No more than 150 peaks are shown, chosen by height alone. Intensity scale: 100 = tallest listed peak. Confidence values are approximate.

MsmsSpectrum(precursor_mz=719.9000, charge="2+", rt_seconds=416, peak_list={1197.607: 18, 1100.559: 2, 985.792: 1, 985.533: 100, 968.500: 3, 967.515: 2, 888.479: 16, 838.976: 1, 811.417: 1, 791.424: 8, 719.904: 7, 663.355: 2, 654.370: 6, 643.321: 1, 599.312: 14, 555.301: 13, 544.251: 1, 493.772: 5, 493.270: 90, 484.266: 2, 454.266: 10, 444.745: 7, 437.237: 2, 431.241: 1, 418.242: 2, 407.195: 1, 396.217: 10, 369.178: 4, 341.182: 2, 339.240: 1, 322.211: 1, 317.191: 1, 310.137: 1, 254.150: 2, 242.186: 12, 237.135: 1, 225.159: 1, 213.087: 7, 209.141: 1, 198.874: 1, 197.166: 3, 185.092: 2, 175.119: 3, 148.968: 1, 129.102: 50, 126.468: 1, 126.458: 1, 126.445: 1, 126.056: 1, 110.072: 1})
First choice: LKPDPPHVHTAAR
Assignment confidence: secure
Chemical formula: C64H103N21O17
Monoisotopic mass: 1437.7841 Da
Precursor mass error: +0.9 ppm
Bonds covered: 11 of 12
Residues whose order the peaks leave open: none
Explained peaks: 110.072 Imm-H; 175.119 y(1); 185.092 int PD-CO; 209.141 int HV-CO; 213.087 int PD; 225.159 b(2)-NH3; 237.135 int HV; 242.186 b(2); 317.191 y(3); 322.211 b(3)-NH3; 339.240 b(3); 341.182 int KPD; 396.217 y(7)++; 407.195 int PDPP; 418.242 y(4); 431.241 int PPHV; 437.237 b(4)-NH3; 444.745 y(8)++; 454.266 b(4); 484.266 y(9)-H2O++; 493.270 y(9)++; 493.772 y(9)++ isotope; 544.251 int PDPPH; 555.301 y(5); 599.312 y(11)++; 643.321 int PDPPHV; 654.370 y(6); 663.355 y(12)++; 719.904 p++; 791.424 y(7); 888.479 y(8); 967.515 y(9)-H2O; 968.500 y(9)-NH3; 985.533 y(9); 1100.559 y(10); 1197.607 y(11)

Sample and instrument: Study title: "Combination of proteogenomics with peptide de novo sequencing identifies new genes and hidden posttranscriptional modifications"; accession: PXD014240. Source species: Sordaria macrospora. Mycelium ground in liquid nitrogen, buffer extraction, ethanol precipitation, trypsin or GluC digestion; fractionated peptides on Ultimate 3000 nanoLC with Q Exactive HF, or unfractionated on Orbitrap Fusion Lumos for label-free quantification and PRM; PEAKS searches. Sample details: strain: R19027 (wild type); genotype: wild type; genome: PRJNA391581; material: mycelium; time: 7 days; medium: BMM liquid medium; method: trypsin digestion, pH 8. Proteolysis: trypsin.